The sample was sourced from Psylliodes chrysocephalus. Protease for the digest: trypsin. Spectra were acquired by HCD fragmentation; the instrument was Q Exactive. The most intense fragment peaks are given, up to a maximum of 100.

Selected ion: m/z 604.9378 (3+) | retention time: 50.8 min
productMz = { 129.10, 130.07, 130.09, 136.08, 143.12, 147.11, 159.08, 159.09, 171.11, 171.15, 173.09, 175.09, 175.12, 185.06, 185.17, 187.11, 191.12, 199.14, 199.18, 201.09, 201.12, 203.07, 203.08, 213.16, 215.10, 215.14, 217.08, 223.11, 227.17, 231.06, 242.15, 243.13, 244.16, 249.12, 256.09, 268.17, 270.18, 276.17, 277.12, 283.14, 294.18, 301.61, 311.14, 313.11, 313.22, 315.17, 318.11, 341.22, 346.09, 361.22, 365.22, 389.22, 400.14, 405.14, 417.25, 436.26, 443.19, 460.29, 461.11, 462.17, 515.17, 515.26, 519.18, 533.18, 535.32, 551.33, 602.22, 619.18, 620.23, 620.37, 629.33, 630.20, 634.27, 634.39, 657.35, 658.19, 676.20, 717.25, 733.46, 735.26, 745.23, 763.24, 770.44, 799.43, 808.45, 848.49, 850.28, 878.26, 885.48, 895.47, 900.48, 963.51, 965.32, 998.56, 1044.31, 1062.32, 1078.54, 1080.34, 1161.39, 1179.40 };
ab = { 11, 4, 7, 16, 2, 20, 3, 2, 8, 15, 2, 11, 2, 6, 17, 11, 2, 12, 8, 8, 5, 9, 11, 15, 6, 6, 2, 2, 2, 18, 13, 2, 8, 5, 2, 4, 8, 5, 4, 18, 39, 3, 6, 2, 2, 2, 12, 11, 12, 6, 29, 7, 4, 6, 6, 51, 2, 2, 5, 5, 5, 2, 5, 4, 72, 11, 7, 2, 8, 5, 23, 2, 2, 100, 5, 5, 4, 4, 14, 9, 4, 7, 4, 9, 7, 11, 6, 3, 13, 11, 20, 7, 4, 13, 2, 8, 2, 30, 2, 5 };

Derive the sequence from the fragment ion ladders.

The uncharged mass of the precursor at m/z 604.9378 (3+) is 1811.792 Da.

The y ions, taken from the C-terminus, build up from water plus a proton (19.018):
y1 147.11: +128.09 = K
y2 294.18: +147.07 = F
y3 365.22: +71.04 = A
y4 436.26: +71.04 = A
y5 535.32: +99.06 = V
y6 634.39: +99.07 = V
y7 733.46: +99.07 = V
y8 848.49: +115.03 = D
y9 963.51: +115.02 = D
y10 1078.54: +115.03 = D
Last y ion to whole peptide (MH+): 734.26 = a gap, left open

b-ion ladder, read starting at the N-terminus, from a single proton (1.007):
b2 203.08: +202.07 = a mass that would fit A + M, or D + S
b3 318.11: +115.03 = D
b4 405.14: +87.03 = S
b5 462.17: +57.03 = G
b6 519.18: +57.01 = G
b7 620.23: +101.05 = T
b8 735.26: +115.03 = D
b9 850.28: +115.02 = D
b10 965.32: +115.04 = D
b11 1080.34: +115.02 = D

Together the steps give [202.07]DSGGTDDDDVVVAAFK, with each open stretch written as its mass.

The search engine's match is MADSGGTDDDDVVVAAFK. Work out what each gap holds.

202.07 Da is MA, whose residues add up to 202.078.
Total: 1811.788 Da calculated, 1811.792 Da from the precursor.

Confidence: firm, 99%
Fragment assignments:
m/z 634.39: y6+
m/z 535.32: y5+
m/z 436.26: y4+
m/z 294.18: y2+
m/z 1080.34: b11+
m/z 365.22: y3+
m/z 147.11: y1+
m/z 231.06: int. DD
m/z 171.15: int. VV-CO
m/z 733.46: y7+
m/z 242.15: int. VAA
m/z 199.14: int. VV
m/z 318.11: b3+
m/z 346.09: int. DDD
m/z 187.11: int. DV-CO
m/z 341.22: int. VVAA
m/z 203.08: b2+
m/z 129.10: y1-H2O+
m/z 848.49: y8+
m/z 175.09: a2+
m/z 735.26: b8+
m/z 203.07: int. DS
m/z 620.23: b7+
m/z 1062.32: b11-H2O+
m/z 270.18: int. VVA
m/z 171.11: int. VA
m/z 130.09: y1-NH3+
m/z 389.22: int. VAAF
m/z 963.51: y9+
m/z 602.22: b7-H2O+
m/z 405.14: b4+
m/z 215.10: int. DV
m/z 185.06: int. DS-H2O
m/z 850.28: b9+
m/z 462.17: b5+
m/z 519.18: b6+
m/z 276.17: y2-H2O+
m/z 461.11: int. DDDD
m/z 268.17: y5++
m/z 717.25: b8-H2O+
m/z 965.32: b10+
m/z 159.08: int. GT
m/z 143.12: int. VA-CO
m/z 1078.54: y10+
m/z 217.08: int. TD